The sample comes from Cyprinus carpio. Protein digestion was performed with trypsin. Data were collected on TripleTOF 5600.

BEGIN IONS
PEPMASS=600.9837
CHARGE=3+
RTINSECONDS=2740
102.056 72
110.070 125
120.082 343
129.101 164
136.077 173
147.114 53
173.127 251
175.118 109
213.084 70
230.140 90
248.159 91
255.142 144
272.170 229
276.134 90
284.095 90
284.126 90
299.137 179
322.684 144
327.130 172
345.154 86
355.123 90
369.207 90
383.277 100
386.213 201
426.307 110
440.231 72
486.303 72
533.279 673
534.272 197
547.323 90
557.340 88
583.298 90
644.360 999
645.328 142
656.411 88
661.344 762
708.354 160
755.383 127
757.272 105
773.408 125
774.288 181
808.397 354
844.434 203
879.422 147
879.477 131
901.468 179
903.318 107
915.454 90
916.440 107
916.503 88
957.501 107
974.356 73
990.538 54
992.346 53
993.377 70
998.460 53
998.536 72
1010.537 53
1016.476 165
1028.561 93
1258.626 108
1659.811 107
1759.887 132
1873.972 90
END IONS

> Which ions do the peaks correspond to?
147.11 y1 +K | 248.16 y2 +T | 644.36 y6 | 322.68 y6++ | 773.41 y7 +E | 844.43 y8 +A | 901.47 y9 +G | 1016.48 y10 +D | 426.31 b4 | 557.34 b5 +M | 656.41 b6 +V | 957.50 b9 +EDG | 1028.56 b10 +A | 129.10 y1-H2O | 755.38 y7-H2O | 998.46 y10-H2O | 1010.54 b10-H2O | 284.13 int(PDA) | 102.06 Imm-E

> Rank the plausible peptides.
1. AKLIMVEDGAEPDALTK	firm

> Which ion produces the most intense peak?
The m/z 644.360 peak is y6, meaning the last 6 residues (PDALTK), charge 1+.

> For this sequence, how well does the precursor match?
The m/z calculates to 600.9852, so the error is -2.6 ppm.

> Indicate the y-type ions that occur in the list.
y1, y2, y6, y7, y8, y9 and y10.

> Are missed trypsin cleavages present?
1 skipped, after K2.